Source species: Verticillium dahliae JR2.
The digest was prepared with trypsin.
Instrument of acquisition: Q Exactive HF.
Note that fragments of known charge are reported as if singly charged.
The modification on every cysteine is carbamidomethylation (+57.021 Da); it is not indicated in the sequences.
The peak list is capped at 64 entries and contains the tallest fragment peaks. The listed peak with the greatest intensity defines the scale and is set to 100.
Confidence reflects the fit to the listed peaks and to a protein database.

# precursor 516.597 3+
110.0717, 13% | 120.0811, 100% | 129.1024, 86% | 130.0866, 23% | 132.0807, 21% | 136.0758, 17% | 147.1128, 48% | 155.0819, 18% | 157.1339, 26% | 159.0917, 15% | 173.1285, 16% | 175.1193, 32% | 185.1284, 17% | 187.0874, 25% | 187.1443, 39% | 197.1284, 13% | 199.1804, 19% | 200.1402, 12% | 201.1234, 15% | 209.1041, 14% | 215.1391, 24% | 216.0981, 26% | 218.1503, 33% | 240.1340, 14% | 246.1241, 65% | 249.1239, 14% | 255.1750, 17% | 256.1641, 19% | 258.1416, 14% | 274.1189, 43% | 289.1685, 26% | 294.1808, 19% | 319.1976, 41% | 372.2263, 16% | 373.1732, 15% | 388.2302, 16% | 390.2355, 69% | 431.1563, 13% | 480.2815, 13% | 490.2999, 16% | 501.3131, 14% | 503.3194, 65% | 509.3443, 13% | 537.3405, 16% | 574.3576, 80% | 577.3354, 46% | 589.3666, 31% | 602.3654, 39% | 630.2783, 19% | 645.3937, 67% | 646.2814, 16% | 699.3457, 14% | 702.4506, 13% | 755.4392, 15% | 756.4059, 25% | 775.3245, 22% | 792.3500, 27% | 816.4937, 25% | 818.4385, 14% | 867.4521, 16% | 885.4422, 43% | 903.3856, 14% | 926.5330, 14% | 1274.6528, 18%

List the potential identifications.
1) SWKEDEQAAIATAK (prob. 99%)

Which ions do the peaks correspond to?
129.1024,y1-18
130.0866,y1-17
147.1128,y1
159.0917,immonium W
200.1402,y2-18
201.1234,y2-17
218.1503,y2
246.1241,a2
256.1641,internal-AAI
274.1189,b2
319.1976,y3
372.2263,y4-18
373.1732,internal-KED
390.2355,y4
503.3194,y5
574.3576,y6
645.3937,y7
646.2814,b5
755.4392,y8-18
775.3245,b6
903.3856,b7
1274.6528,y12

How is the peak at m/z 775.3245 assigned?
It is b6 at m/z 775.3245: the first 6 residues (SWKEDE), charge 1+.

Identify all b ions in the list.
b2, b5, b6 and b7.

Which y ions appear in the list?
y1, y2, y3, y4, y5, y6, y7 and y12.